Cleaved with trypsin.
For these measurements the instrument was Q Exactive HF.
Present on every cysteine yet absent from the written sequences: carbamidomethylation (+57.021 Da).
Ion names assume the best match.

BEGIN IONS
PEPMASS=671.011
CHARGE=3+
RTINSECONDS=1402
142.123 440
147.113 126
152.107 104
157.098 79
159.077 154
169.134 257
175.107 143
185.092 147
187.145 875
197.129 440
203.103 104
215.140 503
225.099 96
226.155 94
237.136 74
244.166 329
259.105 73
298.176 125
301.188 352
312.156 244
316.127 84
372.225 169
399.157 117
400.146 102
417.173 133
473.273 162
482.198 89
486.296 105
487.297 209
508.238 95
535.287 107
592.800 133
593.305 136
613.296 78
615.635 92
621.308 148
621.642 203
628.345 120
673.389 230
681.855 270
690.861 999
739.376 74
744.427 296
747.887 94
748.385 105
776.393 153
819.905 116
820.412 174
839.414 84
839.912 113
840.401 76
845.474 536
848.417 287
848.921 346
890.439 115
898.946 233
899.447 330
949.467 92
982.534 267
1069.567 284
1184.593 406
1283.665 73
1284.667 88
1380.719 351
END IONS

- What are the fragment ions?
  147.113 [y1 +K], 244.166 [y2 +P], 301.188 [y3 +G], 372.225 [y4 +A], 473.273 [y5 +T], 673.389 [y7 +SL], 744.427 [y8 +A], 845.474 [y9 +T], 982.534 [y10 +H], 1069.567 [y11 +S], 535.287 [y11²⁺], 1184.593 [y12 +D], 592.800 [y12²⁺], 1283.665 [y13 +V], 1380.719 [y14 +P], 690.861 [y14²⁺], 747.887 [y15²⁺ +N], 776.393 [y16²⁺ +G], 819.905 [y17²⁺ +S], 848.417 [y18²⁺ +G], 898.946 [y19²⁺ +T], 949.467 [y20²⁺ +T], 215.140 [b2 +IT], 226.155 [y2-H2O], 681.855 [y14-H2O²⁺], 739.376 [y15-NH3²⁺], 839.414 [y18-H2O²⁺], 839.912 [y18-NH3²⁺], 890.439 [y19-NH3²⁺], 197.129 [b2-H2O], 298.176 [b3-H2O], 613.296 [b7-H2O], 187.145 [a2], 159.077 [int(TG)], 175.107 [int(TT-CO)], 185.092 [int(TT-H2O)], 203.103 [int(TT)], 225.099 [int(SH)], 259.105 [int(SGN)], 312.156 [int(PVD)], 316.127 [int(GSGN)], 593.305 [y12²⁺ 13C], 748.385 [y15²⁺ 13C], 820.412 [y17²⁺ 13C], 848.921 [y18²⁺ 13C], 899.447 [y19²⁺ 13C], 1284.667 [y13 13C]

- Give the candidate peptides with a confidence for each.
  * ITTGSGNPVDSHTASLTAGPK	high

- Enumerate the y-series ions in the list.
  y1, y2, y3, y4, y5, y7, y8, y9, y10, y11, y12, y13, y14, y15, y16, y17, y18, y19 and y20.

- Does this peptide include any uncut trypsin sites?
  None.